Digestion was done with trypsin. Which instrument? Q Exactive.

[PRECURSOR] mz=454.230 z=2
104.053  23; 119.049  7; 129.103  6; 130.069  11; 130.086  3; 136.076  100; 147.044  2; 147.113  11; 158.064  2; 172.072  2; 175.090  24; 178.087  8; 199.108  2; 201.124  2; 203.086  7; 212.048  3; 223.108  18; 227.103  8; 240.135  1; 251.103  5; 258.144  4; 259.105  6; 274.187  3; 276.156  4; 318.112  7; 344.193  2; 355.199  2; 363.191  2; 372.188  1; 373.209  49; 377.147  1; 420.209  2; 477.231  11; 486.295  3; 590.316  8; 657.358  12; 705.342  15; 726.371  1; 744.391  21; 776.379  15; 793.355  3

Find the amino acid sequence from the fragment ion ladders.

The 2+ precursor at m/z 454.230 corresponds to a neutral mass of 906.445 Da.

y series | from C-terminus | start H2O + H+ (19.018):
y1 147.113: +128.095 = K
y2 276.156: +129.043 = E
y3 373.209: +97.053 = P
y4 486.295: +113.086 = L/I
y6 657.358: +171.063 = maybe G + N; order not shown
y7 744.391: +87.033 = S
The last y ion falls 163.06 short of MH+, which corresponds to Y

These singly charged ions give only part of the sequence: YS{171.063}LPEK. Leu and Ile weigh the same, so both are written L.

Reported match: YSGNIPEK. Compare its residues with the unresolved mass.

GN weighs 171.064, for the gap of 171.063.
Total: 906.445 Da calculated, 906.445 Da from the precursor.

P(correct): 0.99
Marked peaks: 136.076 imm. Y; 373.209 y3; 744.391 y7; 223.108 a2; 657.358 y6; 147.113 y1; 227.103 int PE; 259.105 int SGN; 129.103 y1-H2O; 251.103 b2; 276.156 y2; 258.144 y2-H2O; 130.086 y1-NH3; 486.295 y4; 199.108 int PE-CO; 355.199 y3-H2O; 172.072 int GN; 372.188 int SGNI